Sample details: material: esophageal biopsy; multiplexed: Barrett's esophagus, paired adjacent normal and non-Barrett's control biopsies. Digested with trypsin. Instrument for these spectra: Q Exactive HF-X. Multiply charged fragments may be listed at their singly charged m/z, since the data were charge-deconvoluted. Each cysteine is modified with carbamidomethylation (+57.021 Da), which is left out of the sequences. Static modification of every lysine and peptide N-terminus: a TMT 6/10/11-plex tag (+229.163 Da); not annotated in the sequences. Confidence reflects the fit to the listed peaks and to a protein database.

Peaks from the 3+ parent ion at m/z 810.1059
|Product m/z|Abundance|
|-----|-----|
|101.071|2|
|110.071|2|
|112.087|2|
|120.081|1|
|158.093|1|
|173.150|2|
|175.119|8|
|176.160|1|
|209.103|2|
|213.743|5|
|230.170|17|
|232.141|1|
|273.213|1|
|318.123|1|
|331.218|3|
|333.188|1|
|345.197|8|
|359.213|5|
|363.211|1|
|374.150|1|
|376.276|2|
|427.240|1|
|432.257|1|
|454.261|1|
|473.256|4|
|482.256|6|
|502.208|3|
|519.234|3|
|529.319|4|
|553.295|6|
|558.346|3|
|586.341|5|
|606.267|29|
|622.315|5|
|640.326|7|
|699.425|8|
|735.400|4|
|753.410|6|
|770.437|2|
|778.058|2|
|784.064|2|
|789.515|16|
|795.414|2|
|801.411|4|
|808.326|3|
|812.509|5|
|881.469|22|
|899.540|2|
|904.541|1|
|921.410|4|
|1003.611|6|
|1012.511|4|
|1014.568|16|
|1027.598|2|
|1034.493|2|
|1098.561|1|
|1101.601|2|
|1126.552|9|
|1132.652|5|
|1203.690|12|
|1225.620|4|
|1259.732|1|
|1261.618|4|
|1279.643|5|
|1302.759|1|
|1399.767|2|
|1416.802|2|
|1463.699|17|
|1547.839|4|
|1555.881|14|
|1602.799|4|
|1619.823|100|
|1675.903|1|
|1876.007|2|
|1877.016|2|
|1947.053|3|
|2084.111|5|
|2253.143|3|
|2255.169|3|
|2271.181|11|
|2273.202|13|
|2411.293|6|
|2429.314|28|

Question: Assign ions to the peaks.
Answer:
175.119 y1
232.141 y2
333.188 y3
432.257 y4
789.515 y5
904.541 y6
1003.611 y7
1132.652 y8
1203.690 y9
1302.759 y10
1416.802 y11
1547.839 y12
1675.903 y13
1876.007 y15
1947.053 y16
2084.111 y17
345.197 b1
482.256 b2
553.295 b3
640.326 b4
753.410 b5
881.469 b6
1012.511 b7
1126.552 b8
1225.620 b9
158.093 y1-NH3
1399.767 y11-NH3
622.315 b4-H2O
735.400 b5-H2O
454.261 a2
1098.561 a8
374.150 internal QMN
101.071 Imm-Q
110.071 Imm-H
112.087 Imm-R-NH3
230.170 cleaved tag
1877.016 y15 13C

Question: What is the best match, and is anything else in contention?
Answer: DHASIQMNVAEVDKVTGR (99%)

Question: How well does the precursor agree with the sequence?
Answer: From the calculated m/z, 810.1055, an error of +0.5 ppm follows.

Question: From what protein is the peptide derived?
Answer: Small ribosomal subunit protein eS21 (RPS21, P63220), residues 28 to 45.

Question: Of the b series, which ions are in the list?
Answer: b1, b2, b3, b4, b5, b6, b7, b8 and b9.

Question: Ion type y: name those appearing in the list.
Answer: y1, y2, y3, y4, y5, y6, y7, y8, y9, y10, y11, y12, y13, y15, y16 and y17.